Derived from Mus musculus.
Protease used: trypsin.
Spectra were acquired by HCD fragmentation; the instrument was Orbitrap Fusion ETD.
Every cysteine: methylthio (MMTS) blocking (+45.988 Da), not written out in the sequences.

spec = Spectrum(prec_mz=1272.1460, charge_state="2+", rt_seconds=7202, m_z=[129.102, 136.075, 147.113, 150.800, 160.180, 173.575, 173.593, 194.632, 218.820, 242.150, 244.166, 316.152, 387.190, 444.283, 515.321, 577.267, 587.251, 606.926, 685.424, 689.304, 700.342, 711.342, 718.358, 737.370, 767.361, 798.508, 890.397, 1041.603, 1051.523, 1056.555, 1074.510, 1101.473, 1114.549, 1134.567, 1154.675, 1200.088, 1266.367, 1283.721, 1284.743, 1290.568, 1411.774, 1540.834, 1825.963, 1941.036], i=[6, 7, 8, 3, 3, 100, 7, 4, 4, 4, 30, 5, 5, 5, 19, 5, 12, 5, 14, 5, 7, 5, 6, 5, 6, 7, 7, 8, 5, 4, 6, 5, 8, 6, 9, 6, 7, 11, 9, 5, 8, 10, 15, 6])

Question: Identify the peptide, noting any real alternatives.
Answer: ASLDSMLGDLEQELQDLGIATVPK, 99%

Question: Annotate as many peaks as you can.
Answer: 129.102 y1-H2O+, 147.113 y1+, 242.150 internal LQ, 244.166 y2+, 316.152 internal SLD, 387.190 b4+, 444.283 y4+, 515.321 y5+, 587.251 b6-H2O+, 685.424 y7+, 700.342 b7-H2O+, 718.358 b7+, 798.508 y8+, 890.397 b9+, 1041.603 y10+, 1154.675 y11+, 1283.721 y12+, 1411.774 y13+, 1540.834 y14+, 1825.963 y17+